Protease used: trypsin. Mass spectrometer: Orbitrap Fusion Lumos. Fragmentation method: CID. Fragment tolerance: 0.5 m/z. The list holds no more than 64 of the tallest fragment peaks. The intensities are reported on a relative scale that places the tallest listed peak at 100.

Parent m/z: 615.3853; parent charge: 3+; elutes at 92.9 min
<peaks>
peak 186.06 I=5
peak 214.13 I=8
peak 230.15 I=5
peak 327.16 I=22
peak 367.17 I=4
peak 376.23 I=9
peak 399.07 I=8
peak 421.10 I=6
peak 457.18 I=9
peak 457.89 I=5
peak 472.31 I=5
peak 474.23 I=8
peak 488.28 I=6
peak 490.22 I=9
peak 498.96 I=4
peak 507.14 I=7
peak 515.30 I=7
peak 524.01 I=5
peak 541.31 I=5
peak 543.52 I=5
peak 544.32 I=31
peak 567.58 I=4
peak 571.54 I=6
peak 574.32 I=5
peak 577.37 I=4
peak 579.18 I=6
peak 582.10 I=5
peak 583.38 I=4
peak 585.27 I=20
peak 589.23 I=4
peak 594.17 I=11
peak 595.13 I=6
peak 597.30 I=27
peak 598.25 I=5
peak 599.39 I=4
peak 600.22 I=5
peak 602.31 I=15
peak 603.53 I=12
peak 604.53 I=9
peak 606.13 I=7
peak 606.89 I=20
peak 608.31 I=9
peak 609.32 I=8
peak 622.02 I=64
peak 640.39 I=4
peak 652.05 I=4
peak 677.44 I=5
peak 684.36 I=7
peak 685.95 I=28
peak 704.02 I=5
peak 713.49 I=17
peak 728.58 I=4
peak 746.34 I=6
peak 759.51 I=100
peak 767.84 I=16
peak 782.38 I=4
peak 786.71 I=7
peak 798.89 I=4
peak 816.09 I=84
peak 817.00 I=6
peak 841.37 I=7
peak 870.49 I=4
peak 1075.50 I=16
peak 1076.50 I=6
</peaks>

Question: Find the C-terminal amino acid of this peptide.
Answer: K, lysine.

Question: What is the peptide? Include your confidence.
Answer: NVIFQPVAELK(tmt)K(tmt)
Confidence: high

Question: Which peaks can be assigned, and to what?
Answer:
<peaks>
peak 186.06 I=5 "a2"
peak 214.13 I=8 "b2"
peak 230.15 I=5 "unknown"
peak 327.16 I=22 "b3"
peak 367.17 I=4 "unknown"
peak 376.23 I=9 "y1"
peak 399.07 I=8 "unknown"
peak 421.10 I=6 "unknown"
peak 457.18 I=9 "b4-NH3"
peak 457.89 I=5 "unknown"
peak 472.31 I=5 "unknown"
peak 474.23 I=8 "b4"
peak 488.28 I=6 "y4 2+"
peak 490.22 I=9 "unknown"
peak 498.96 I=4 "unknown"
peak 507.14 I=7 "unknown"
peak 515.30 I=7 "unknown"
peak 524.01 I=5 "unknown"
peak 541.31 I=5 "unknown"
peak 543.52 I=5 "unknown"
peak 544.32 I=31 "y10 3+"
peak 567.58 I=4 "unknown"
peak 571.54 I=6 "unknown"
peak 574.32 I=5 "a5"
peak 577.37 I=4 "unknown"
peak 579.18 I=6 "unknown"
peak 582.10 I=5 "unknown"
peak 583.38 I=4 "unknown"
peak 585.27 I=20 "b5-NH3"
peak 589.23 I=4 "unknown"
peak 594.17 I=11 "unknown"
peak 595.13 I=6 "unknown"
peak 597.30 I=27 "unknown"
peak 598.25 I=5 "unknown"
peak 599.39 I=4 "unknown"
peak 600.22 I=5 "unknown"
peak 602.31 I=15 "b5"
peak 603.53 I=12 "unknown"
peak 604.53 I=9 "unknown"
peak 606.13 I=7 "unknown"
peak 606.89 I=20 "unknown"
peak 608.31 I=9 "unknown"
peak 609.32 I=8 "unknown"
peak 622.02 I=64 "y7 2+"
peak 640.39 I=4 "unknown"
peak 652.05 I=4 "unknown"
peak 677.44 I=5 "unknown"
peak 684.36 I=7 "unknown"
peak 685.95 I=28 "y8 2+"
peak 704.02 I=5 "unknown"
peak 713.49 I=17 "unknown"
peak 728.58 I=4 "unknown"
peak 746.34 I=6 "unknown"
peak 759.51 I=100 "y9 2+"
peak 767.84 I=16 "unknown"
peak 782.38 I=4 "unknown"
peak 786.71 I=7 "unknown"
peak 798.89 I=4 "unknown"
peak 816.09 I=84 "y10 2+"
peak 817.00 I=6 "unknown"
peak 841.37 I=7 "unknown"
peak 870.49 I=4 "unknown"
peak 1075.50 I=16 "unknown"
peak 1076.50 I=6 "unknown"
</peaks>

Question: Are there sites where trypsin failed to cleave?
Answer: 1, on the C-terminal side of K11.

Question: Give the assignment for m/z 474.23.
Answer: mz=474.23; ion=b4; description=the first 4 residues (NVIF), charge 1+

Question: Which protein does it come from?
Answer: ATP-dependent 6-phosphofructokinase, platelet type (PFKP, Q01813), residues 726 to 737.

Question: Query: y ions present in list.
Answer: y1, y4, y7, y8, y9 and y10.